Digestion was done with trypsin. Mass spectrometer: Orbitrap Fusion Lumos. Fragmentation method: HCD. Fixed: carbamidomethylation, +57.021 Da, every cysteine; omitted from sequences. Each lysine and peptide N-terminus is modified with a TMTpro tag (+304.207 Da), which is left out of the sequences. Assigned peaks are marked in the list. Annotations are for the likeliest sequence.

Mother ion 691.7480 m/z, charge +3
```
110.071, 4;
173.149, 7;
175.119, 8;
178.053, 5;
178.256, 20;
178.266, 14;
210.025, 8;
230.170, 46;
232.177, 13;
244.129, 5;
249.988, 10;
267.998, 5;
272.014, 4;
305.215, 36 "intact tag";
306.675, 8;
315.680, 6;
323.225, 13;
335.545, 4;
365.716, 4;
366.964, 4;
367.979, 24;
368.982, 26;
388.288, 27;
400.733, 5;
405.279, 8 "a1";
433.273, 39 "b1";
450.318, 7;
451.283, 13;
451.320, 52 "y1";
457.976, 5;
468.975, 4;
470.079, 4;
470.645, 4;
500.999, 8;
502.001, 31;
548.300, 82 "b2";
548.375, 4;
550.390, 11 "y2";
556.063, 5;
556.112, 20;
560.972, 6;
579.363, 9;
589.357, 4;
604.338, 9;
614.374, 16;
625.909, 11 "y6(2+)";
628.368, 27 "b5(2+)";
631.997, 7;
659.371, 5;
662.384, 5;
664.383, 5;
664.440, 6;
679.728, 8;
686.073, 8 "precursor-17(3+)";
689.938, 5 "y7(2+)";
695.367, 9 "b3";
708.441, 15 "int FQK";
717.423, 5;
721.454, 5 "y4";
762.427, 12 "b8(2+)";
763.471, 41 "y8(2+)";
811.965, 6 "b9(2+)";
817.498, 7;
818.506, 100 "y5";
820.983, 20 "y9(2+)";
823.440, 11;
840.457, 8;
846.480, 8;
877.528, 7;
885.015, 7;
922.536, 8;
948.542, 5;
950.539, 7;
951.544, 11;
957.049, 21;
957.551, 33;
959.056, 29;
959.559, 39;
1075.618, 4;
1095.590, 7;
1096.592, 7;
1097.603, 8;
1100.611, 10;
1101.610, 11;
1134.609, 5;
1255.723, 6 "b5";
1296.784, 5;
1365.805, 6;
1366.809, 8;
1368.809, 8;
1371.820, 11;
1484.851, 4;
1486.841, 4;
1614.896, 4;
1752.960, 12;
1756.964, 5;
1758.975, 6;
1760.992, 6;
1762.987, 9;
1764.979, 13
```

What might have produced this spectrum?
QN[Deamidated]FQKPGNVK (99%)

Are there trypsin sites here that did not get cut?
Zero.